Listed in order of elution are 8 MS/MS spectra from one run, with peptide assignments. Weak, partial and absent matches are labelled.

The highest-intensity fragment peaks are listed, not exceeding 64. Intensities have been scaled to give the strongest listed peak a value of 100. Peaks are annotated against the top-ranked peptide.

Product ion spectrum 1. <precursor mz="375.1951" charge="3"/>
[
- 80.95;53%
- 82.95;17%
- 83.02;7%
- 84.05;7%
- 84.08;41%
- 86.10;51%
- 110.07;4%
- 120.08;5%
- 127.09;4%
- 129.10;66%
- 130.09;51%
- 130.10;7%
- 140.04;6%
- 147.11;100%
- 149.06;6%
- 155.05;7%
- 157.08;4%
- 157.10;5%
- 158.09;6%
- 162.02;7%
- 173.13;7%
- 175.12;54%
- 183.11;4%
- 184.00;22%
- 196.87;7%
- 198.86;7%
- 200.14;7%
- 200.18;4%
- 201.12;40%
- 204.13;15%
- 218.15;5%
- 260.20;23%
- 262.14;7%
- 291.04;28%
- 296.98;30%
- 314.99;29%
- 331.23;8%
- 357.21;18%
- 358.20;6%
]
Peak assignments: nothing assigned
Candidate peptides: none found
Precursor neutral mass: 1122.563 Da

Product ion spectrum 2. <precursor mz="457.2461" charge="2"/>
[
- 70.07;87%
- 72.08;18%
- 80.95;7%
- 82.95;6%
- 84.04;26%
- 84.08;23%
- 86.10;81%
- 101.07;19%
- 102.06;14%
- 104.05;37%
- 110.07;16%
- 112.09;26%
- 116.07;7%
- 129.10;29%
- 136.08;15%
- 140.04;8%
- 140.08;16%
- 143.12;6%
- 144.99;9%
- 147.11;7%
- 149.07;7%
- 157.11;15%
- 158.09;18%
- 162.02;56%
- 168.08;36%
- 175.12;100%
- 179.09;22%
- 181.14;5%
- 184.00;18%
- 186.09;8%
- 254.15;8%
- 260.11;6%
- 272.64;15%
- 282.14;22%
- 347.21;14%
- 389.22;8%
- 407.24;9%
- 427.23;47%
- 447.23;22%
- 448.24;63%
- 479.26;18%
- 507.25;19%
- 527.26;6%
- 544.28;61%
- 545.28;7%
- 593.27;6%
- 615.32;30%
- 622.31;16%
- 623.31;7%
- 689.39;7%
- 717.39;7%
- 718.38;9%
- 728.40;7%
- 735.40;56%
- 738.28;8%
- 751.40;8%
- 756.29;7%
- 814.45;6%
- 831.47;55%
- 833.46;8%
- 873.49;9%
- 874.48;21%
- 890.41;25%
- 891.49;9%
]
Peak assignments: nothing assigned
Candidate peptides: unassigned
Precursor neutral mass: 912.478 Da

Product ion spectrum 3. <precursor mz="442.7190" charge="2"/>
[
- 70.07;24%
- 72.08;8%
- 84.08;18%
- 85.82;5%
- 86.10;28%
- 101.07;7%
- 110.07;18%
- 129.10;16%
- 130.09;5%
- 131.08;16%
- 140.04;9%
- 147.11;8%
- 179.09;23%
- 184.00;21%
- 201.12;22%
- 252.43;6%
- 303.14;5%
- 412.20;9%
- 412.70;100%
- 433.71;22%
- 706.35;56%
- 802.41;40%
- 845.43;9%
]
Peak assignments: nothing assigned
Candidate peptides: no reliable match
Precursor neutral mass: 883.423 Da

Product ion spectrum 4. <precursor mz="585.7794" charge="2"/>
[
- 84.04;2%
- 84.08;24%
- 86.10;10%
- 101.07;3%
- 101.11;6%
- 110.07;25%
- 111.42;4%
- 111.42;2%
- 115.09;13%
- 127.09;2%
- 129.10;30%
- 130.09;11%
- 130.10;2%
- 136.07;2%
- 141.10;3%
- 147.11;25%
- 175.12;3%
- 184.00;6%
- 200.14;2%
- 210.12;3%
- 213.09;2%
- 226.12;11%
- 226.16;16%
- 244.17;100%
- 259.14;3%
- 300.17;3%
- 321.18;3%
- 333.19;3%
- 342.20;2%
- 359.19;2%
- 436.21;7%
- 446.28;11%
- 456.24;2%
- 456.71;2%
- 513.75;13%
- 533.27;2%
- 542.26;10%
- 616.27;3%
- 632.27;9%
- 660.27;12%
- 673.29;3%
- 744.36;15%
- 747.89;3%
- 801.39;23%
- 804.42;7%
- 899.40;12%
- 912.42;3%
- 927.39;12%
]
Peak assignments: nothing assigned
Candidate peptides: no confident match
Precursor neutral mass: 1169.544 Da

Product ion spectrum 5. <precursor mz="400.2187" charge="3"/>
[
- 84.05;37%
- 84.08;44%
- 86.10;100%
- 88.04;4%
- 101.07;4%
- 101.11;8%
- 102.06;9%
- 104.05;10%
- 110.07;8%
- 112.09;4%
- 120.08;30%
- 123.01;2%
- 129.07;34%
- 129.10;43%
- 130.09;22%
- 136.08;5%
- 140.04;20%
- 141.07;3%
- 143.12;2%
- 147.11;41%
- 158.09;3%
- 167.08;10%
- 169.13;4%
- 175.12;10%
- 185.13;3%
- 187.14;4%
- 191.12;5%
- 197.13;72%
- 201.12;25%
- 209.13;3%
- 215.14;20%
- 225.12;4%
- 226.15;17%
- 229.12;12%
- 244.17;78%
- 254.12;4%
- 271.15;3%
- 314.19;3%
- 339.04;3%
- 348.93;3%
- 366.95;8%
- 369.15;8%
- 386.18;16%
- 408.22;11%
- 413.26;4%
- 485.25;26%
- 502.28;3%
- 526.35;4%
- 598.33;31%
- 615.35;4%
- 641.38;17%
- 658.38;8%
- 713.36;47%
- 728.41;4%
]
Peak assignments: nothing assigned
Candidate peptides: not identified
Precursor neutral mass: 1197.634 Da

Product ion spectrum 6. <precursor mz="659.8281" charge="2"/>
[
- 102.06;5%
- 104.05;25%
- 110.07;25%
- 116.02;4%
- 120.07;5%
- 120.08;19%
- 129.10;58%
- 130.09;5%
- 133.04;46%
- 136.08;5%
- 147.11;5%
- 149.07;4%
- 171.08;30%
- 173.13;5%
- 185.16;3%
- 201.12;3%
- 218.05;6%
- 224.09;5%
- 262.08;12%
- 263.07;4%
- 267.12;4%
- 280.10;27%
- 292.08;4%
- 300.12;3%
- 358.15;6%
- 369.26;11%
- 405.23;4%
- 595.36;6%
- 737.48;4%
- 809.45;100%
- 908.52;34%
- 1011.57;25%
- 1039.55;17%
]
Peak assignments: nothing assigned
Candidate peptides: no peptide assigned
Precursor neutral mass: 1317.642 Da

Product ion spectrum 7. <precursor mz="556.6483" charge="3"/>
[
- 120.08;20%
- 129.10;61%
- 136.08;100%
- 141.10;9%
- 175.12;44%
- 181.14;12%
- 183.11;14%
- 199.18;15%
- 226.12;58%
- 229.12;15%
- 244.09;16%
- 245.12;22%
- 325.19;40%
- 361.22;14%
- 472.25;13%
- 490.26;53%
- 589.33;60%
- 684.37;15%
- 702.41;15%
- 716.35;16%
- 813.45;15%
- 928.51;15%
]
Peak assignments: nothing assigned
Candidate peptides: none found
Precursor neutral mass: 1666.923 Da

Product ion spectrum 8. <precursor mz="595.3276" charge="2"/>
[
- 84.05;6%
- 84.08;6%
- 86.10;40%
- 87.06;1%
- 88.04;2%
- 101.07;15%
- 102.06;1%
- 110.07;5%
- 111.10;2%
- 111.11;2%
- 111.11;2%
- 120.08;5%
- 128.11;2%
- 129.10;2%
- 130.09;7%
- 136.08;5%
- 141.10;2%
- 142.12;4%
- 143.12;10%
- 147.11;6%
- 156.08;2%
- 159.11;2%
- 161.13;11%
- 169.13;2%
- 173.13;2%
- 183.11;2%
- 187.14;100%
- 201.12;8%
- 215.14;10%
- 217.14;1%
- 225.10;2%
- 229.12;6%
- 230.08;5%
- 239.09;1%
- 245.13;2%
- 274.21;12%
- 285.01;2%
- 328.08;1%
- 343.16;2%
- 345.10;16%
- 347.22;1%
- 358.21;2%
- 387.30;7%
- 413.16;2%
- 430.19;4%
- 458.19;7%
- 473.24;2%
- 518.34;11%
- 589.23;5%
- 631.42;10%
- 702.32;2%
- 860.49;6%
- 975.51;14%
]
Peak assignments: nothing assigned
Candidate peptides: unknown
Precursor neutral mass: 1188.641 Da

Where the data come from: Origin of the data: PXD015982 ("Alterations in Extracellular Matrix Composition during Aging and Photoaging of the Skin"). The sample under study is from Homo sapiens. Experimental condition: material: skin, forearm (sun-exposed); extract: cellular fraction (NaCl/CHAPS). Cleaved with trypsin. Spectra were acquired on LTQ Orbitrap Velos.